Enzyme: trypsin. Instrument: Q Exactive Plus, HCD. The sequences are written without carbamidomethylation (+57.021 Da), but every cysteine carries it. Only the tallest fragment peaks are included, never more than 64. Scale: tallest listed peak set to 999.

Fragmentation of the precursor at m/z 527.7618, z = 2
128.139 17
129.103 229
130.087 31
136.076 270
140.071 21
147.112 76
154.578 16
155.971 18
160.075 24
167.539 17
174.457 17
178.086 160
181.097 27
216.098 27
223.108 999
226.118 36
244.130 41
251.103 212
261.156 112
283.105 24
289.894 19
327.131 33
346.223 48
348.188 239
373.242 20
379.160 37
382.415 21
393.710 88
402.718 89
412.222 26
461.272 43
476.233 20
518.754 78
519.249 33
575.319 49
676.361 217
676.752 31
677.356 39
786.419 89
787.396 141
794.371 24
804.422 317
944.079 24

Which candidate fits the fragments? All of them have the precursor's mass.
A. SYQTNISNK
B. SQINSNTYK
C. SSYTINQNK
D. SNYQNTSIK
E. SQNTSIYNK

SYQTNISNK, candidate A. Matched ions (b and y): 11 for A, 2 for B, 3 for C, 1 for D and 4 for E.

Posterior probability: 99%
Matched peaks: y1+ at 147.112 | y2+ at 261.156 | y3+ at 348.188 | y4+ at 461.272 | y5+ at 575.319 | y6+ at 676.361 | y7+ at 804.422 | y7++ at 402.718 | b2+ at 251.103 | b3+ at 379.160 | b7+ at 794.371 | y1-H2O+ at 129.103 | y1-NH3+ at 130.087 | y2-NH3+ at 244.130 | y7-H2O+ at 786.419 | y7-NH3+ at 787.396 | y7-H2O++ at 393.710 | a2+ at 223.108 | precursor-H2O++ at 518.754 | precursor-NH3++ at 519.249 | internal TN at 216.098 | imm(Y) at 136.076